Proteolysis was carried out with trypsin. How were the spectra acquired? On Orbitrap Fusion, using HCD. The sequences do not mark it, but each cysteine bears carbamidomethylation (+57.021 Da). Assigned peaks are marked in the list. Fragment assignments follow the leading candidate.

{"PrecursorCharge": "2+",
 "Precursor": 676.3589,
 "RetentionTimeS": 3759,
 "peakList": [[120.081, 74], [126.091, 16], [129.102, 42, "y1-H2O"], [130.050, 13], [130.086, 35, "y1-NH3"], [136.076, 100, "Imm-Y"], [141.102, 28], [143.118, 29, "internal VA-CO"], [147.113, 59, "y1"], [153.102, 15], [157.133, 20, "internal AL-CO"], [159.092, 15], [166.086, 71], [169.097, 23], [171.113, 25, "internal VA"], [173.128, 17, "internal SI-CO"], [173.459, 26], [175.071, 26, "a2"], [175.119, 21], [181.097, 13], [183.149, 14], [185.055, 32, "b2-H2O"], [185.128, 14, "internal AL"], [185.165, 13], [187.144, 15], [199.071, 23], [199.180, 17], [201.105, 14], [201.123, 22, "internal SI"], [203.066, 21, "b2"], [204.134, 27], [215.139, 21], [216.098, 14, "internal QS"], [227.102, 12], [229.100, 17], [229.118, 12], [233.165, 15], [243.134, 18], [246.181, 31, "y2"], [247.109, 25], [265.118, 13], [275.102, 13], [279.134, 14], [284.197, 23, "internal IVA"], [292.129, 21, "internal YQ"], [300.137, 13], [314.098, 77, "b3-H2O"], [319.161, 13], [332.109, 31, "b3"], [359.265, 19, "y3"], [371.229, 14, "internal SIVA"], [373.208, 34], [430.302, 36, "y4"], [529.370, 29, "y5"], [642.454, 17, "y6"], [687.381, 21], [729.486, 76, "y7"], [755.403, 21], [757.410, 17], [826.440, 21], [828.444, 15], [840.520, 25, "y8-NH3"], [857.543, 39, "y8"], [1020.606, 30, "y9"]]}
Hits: {"DSEYQSIVALVK": "secure"}
PTMs: none
Molecular formula: C60H98N14O21
Theoretical neutral mass: 1350.7031 Da
Matched intensity: 55%
Cleavages seen: 10 of 11
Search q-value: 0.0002
Observed mass: 1350.703 Da
Residues whose order the peaks leave open: D1-S2